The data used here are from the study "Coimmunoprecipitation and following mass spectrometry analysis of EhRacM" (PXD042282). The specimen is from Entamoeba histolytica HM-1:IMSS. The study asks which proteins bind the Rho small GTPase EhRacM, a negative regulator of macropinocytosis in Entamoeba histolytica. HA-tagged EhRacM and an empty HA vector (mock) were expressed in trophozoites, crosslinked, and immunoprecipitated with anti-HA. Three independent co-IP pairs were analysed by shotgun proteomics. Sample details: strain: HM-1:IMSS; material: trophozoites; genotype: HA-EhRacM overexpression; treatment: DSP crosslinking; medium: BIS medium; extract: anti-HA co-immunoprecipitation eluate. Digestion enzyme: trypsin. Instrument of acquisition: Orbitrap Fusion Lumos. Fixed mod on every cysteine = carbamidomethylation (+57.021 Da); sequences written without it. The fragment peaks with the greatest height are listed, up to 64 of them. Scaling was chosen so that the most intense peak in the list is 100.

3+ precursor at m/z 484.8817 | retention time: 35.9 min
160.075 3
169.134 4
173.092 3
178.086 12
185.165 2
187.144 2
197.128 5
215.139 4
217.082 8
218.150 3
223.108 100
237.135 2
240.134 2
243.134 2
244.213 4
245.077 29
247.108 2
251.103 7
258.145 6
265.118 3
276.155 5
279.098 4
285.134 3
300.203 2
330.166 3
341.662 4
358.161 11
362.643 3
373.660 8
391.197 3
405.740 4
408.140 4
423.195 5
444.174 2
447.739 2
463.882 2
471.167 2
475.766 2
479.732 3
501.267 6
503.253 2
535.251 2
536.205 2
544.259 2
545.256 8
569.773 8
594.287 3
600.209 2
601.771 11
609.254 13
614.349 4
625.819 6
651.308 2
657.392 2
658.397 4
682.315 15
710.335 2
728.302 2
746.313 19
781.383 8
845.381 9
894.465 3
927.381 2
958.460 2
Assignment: SYDEIVHGM(ox)EEK (99%)
Chemical formula: C61H93N15O24S
Error: -0.4 ppm
Share of listed intensity explained: 75%
Bond coverage: 7 of 11
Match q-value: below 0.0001
Observed mass: 1451.623 Da
Order not fixed by the main ion series: S1-Y2, G8-E10, E11-K12
Matched peaks: 223.108 a2, 245.077 int(DE), 746.313 y6, 682.315 y6-CH4SO, 609.254 y5, 601.771 y10++, 358.161 int(DEI), 845.381 y7, 373.660 y6++, 545.256 y5-CH4SO, 217.082 int(DE-CO), 569.773 y10-CH4SO++, 781.383 y7-CH4SO, 251.103 b2, 258.145 y2-H2O, 276.155 y2, 423.195 y7++, 215.139 int(EI-CO), 341.662 y6-CH4SO++, 279.098 int(YD), 408.140 int(YDE), 479.732 y8++, 894.465 y8-CH4SO, 391.197 y7-CH4SO++, 958.460 y8, 535.251 y9-H2O++, 237.135 int(VH), 544.259 y9++, 243.134 int(EI), 471.167 int(HGM(ox)E), 447.739 y8-CH4SO++, 728.302 y6-H2O